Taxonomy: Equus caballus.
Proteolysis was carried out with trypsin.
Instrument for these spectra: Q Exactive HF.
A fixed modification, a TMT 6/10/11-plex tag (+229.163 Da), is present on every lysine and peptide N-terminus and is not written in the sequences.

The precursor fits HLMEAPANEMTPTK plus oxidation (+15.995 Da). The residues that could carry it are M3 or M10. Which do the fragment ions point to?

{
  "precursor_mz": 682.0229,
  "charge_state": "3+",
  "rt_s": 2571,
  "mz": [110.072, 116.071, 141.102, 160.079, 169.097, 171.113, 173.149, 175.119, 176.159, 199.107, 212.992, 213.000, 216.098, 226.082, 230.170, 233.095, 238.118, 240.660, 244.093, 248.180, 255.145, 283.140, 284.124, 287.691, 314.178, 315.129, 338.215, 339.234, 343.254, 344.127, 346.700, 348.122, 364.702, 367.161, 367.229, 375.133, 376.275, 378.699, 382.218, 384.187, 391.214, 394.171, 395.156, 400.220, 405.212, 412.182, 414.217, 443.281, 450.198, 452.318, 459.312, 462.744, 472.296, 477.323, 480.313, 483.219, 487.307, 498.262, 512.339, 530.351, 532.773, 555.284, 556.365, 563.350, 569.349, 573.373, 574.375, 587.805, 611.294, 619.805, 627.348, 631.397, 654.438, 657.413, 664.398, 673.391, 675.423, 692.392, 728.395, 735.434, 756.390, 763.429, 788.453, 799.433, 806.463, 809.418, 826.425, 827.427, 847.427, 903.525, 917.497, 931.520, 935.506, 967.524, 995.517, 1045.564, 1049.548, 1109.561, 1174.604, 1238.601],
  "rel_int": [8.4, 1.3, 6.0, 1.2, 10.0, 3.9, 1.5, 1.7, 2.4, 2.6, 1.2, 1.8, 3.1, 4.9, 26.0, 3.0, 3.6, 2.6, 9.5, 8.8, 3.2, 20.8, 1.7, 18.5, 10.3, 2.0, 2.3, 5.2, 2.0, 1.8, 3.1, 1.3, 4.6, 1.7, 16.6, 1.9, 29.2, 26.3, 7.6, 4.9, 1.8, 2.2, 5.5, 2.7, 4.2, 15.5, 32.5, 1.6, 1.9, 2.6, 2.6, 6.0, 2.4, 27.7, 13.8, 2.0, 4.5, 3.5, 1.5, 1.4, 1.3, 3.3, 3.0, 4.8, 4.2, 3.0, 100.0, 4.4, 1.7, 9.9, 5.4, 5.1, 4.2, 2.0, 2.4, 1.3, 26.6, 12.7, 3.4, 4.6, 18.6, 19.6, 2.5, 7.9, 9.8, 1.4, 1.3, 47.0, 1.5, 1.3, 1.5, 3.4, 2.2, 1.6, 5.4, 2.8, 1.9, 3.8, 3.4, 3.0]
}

M3 carries the modification: HLM(ox)EAPANEMTPTK. The signal assigned to b4++ at 378.699, b5++ at 414.217 and b5+ at 827.427 is compatible with M3 and not with M10.

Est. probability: 99%
Explained peaks: {"immonium H": 110.072, "int(AP-CO)": 141.102, "int(AP)": 169.097, "int(TP-CO)": 171.113, "int(TP)": 199.107, "int(NE-CO)": 216.098, "int(NE-H2O)": 226.082, "cleaved tag": 230.170, "int(MT)": 233.095, "b2++": 240.660, "int(NE)": 244.093, "int(PAN)": 283.140, "y3++": 287.691, "b3++": 314.178, "int(ANE)": 315.129, "y4++": 338.215, "a1+": 339.234, "int(M(ox)EA)": 348.122, "b1+": 367.229, "int(NEM)": 375.133, "y1+": 376.275, "b4++": 378.699, "b5-H2O++": 405.212, "int(PANE)": 412.182, "b5++": 414.217, "a2+": 452.318, "y2-H2O+": 459.312, "b6++": 462.744, "y2+": 477.323, "b2+": 480.313, "b7++": 498.262, "b8++": 555.284, "y3-H2O+": 556.365, "b3-CH4SO+": 563.350, "y3+": 574.375, "b9-NH3++": 611.294, "b9++": 619.805, "b3+": 627.348, "y4-H2O+": 657.413, "y4+": 675.423, "b4-CH4SO+": 692.392, "a4+": 728.395, "b4+": 756.390, "b5-CH4SO+": 763.429, "y5-H2O+": 788.453, "a5+": 799.433, "y5+": 806.463, "b5-H2O+": 809.418, "b5+": 827.427, "y6-H2O+": 917.497, "b7-CH4SO+": 931.520, "y6+": 935.506, "a7+": 967.524, "b7+": 995.517, "b8-CH4SO+": 1045.564, "y7+": 1049.548, "b8+": 1109.561, "b9-CH4SO+": 1174.604, "b9+": 1238.601}